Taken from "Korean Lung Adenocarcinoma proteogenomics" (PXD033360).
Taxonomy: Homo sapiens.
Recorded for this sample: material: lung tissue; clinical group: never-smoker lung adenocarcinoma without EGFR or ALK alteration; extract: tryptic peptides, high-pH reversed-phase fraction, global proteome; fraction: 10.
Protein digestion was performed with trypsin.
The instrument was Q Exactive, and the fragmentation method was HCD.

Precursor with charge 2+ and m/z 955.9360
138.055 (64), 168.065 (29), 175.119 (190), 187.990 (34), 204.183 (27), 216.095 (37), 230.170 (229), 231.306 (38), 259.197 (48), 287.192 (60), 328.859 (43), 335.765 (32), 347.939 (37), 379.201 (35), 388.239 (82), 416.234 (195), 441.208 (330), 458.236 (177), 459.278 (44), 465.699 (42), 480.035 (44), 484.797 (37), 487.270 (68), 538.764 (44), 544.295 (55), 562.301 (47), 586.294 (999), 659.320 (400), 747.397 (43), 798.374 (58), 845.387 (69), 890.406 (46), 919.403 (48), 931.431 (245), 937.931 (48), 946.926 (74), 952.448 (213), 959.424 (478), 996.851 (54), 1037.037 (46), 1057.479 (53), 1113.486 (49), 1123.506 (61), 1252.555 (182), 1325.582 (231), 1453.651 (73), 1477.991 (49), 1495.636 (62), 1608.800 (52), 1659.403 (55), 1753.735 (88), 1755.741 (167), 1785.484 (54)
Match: [+229.1629]-GEAGDEGNPGPDGAPGER, 99%
PTMs: a TMT 6/10/11-plex tag on the N-terminus
Theoretical neutral mass: 1909.8605 Da
Precursor error: -1.6 ppm
Share of listed intensity explained: 76%
Bond coverage: 12 of 17
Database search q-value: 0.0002
Observed mass: 1909.857 Da
Order not shown by the fragments: P9-G10, P11-D12, G13-A14, P15-E17
Peak assignments: 175.119: y1; 230.170: whole tag; 259.197: a1; 287.192: b1; 388.239: a2; 416.234: b2; 441.208: y4-NH3; 458.236: y4; 459.278: a3; 487.270: b3; 544.295: b4; 586.294: y6; 659.320: b5; 798.374: y8; 845.387: b7; 931.431: a8; 946.926: prec-H2O^2; 952.448: y10; 959.424: b8; 1123.506: y12; 1252.555: y13; 1325.582: b12; 1453.651: b14; 1495.636: y16